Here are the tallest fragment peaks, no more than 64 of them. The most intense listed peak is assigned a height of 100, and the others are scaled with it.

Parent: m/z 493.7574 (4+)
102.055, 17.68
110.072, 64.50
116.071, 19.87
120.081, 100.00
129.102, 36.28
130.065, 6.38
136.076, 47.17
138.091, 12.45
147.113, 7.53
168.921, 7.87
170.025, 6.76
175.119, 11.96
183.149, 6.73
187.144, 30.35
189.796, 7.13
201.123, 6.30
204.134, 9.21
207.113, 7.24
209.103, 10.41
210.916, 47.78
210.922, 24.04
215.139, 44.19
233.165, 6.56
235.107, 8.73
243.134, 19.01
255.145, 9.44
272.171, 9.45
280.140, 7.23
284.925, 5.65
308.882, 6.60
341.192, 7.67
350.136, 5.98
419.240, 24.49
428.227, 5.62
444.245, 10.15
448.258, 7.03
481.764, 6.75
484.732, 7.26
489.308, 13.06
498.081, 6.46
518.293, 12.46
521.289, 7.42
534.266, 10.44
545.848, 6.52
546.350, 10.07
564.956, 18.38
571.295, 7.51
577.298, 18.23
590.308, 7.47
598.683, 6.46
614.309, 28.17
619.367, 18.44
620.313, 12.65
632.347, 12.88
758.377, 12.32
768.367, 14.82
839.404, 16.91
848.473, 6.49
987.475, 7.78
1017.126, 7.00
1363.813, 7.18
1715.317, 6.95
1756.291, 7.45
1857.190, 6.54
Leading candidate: LETIAHAIHFASFDFPR
Assignment confidence: very high
Could also be: nothing close
Monoisotopic mass: 1971.0003 Da
Error: +0.1 ppm
Intensity explained: 42%
Bond coverage: 9 of 16
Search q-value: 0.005
Organism: Bacillus subtilis
Order not shown by the fragments: T3-I4, A5-F10, S12-F13
Matched peaks:
mz,ion
175.119,y1
272.171,y2
419.240,y3
534.266,y4
768.367,y6
839.404,y7
758.377,y13++
577.298,y15+++
620.313,y16+++
243.134,b2
255.145,y2-NH3
484.732,y8-H2O++
215.139,a2
280.140,AHA internal
350.136,SFD internal
102.055,imm. E
110.072,imm. H
120.081,imm. F

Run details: Sample source (organism): Bacillus subtilis subsp. subtilis str. 168. Sample conditions: strain: 168; material: cell debris (insoluble fraction); treatment: in-cell crosslinking with DSSO; fraction: SCX 13. Digested with trypsin. Acquisition was done on Q Exactive HF.